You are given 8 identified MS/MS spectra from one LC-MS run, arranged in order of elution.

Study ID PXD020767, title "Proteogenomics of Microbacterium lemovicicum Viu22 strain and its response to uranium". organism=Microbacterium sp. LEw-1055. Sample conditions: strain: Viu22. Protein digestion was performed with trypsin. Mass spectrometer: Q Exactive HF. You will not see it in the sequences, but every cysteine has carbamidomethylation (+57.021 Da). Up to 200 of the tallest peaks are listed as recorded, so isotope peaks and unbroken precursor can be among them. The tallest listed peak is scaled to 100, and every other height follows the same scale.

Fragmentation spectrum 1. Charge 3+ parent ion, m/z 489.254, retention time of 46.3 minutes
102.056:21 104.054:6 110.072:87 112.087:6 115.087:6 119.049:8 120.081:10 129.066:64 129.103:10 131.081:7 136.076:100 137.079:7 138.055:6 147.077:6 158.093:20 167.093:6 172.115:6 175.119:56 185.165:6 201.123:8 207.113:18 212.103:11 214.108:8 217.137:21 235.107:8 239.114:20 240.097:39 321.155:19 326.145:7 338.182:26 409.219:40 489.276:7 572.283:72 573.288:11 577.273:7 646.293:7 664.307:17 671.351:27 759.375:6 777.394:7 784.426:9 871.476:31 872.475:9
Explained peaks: 102.056 = a1, 110.072 = imm(H), 112.087 = imm(R-NH3), 136.076 = imm(Y), 137.079 = imm(Y) 13C, 158.093 = y1-NH3, 175.119 = y1, 201.123 = internal VT, 207.113 = internal YA-CO, 235.107 = internal YA, 239.114 = internal TH, 240.097 = b2-H2O, 321.155 = y2-NH3, 326.145 = internal THS, 338.182 = y2, 409.219 = y3, 572.283 = y4, 573.288 = y4 13C, 577.273 = b5-H2O, 664.307 = b6-H2O, 671.351 = y5, 777.394 = b7-H2O
ID: EQVTHSLVYAYR [secure, 99%]

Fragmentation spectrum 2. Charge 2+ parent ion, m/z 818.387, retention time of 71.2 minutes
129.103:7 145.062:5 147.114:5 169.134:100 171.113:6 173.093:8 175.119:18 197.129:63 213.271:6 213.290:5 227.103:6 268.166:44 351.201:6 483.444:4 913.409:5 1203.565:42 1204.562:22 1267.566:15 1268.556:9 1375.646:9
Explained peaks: 169.134 = a2, 171.113 = internal VA, 173.093 = internal AT, 175.119 = y1, 197.129 = b2, 227.103 = internal PE, 268.166 = b3, 351.201 = b4-H2O, 913.409 = y7, 1203.565 = y10-CH4SO, 1204.562 = y10-CH4SO 13C, 1267.566 = y10, 1375.646 = y12-CH4SO
ID: PVATPEQYAEM[Oxidation]LDR [probable, 90%]

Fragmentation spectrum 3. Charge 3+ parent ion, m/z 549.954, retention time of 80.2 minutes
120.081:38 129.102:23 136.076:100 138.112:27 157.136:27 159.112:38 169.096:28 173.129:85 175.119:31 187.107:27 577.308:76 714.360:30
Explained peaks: 120.081 = imm(F), 136.076 = imm(Y), 159.112 = a2, 169.096 = b2-H2O, 175.119 = y1, 187.107 = b2, 577.308 = y5, 714.360 = y6
ID: VSVSLADYVHPAFSR [probable, 90%]

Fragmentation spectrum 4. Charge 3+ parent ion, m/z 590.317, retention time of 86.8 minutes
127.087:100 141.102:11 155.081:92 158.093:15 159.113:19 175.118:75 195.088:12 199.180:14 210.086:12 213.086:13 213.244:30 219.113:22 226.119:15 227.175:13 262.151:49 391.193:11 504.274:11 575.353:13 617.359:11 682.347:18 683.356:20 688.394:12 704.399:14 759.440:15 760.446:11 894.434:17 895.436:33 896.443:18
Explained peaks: 127.087 = a2, 155.081 = b2, 158.093 = y1-NH3, 175.118 = y1, 195.088 = internal GH, 199.180 = internal IL-CO, 219.113 = internal AF, 226.119 = b3, 227.175 = internal IL, 262.151 = y2, 575.353 = y5, 704.399 = y6
ID: GPAFASVQGHLESILSR [probable, 90%]
Probably co-isolated: RPLAEDPDIAALLESR (3+), giving 391.193 = y3, 617.359 = y5, 759.440 = y7, 894.434 = b8

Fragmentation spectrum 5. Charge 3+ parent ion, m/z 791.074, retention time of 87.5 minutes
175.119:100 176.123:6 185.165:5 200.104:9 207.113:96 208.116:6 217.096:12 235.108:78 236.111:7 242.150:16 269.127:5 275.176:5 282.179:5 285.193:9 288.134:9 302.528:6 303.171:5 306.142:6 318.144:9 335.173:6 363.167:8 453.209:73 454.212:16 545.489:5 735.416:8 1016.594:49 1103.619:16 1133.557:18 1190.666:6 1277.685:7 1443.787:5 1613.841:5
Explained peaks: 175.119 = y1, 176.123 = y1 13C, 200.104 = internal AAG, 207.113 = a2, 208.116 = a2 13C, 217.096 = b2-H2O, 235.108 = b2, 236.111 = b2 13C, 242.150 = internal AGL, 288.134 = b3-H2O, 306.142 = b3, 335.173 = a4, 363.167 = b4, 453.209 = y3, 454.212 = y3 13C, 1133.557 = y9
ID: YAAGLSASTFLRPQQVIDYDR [probable, 90%]

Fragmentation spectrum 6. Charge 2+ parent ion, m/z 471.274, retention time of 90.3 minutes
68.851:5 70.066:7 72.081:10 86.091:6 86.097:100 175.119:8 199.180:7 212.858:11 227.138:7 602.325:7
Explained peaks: 72.081 = imm(V), 86.097 = imm(L/I), 175.119 = y1, 227.138 = b2, 602.325 = y6
ID: [Acetyl]-ALIEAVGAR [probable, 90%]

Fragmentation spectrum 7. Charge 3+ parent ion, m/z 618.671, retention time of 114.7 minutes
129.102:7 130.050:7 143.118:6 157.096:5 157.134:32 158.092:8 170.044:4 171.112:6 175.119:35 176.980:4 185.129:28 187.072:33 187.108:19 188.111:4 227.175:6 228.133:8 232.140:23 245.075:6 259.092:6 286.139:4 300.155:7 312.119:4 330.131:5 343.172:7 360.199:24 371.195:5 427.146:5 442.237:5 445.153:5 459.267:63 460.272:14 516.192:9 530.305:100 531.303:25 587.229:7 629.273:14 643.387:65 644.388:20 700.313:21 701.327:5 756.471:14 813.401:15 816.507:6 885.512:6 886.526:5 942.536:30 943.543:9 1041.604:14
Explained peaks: 129.102 = internal VG-CO, 143.118 = internal AV-CO, 157.096 = internal VG, 157.134 = a2, 158.092 = y1-NH3, 171.112 = internal AV, 175.119 = y1, 185.129 = b2, 187.072 = internal AD, 227.175 = internal LL, 228.133 = internal VQ, 232.140 = y2, 245.075 = internal DE, 259.092 = internal EE, 286.139 = internal VGE, 300.155 = internal GEL, 312.119 = internal EEA-H2O, 330.131 = internal EEA, 343.172 = y3-NH3, 360.199 = y3, 371.195 = b4, 442.237 = y4-NH3, 445.153 = internal ADEE, 459.267 = y4, 460.272 = y4 13C, 530.305 = y5, 629.273 = b6, 643.387 = y6, 644.388 = y6 13C, 700.313 = b7, 756.471 = y7, 813.401 = b8, 885.512 = y8, 942.536 = y9, 943.543 = y9 13C, 1041.604 = y10
ID: LAADEEAIVGELLAVQGR [secure, 99%]

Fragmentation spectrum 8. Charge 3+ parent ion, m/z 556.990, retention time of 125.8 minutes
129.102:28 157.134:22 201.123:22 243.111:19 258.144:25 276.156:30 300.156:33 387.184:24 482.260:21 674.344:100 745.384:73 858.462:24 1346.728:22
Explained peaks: 129.102 = y1-H2O, 201.123 = internal SL, 243.111 = internal AGN, 258.144 = y2-H2O, 276.156 = y2, 300.156 = y6-H2O^2, 387.184 = internal SLAD, 674.344 = y7, 745.384 = y8, 858.462 = y9
ID: VSLADLIVLAGNAGVEK [probable, 90%]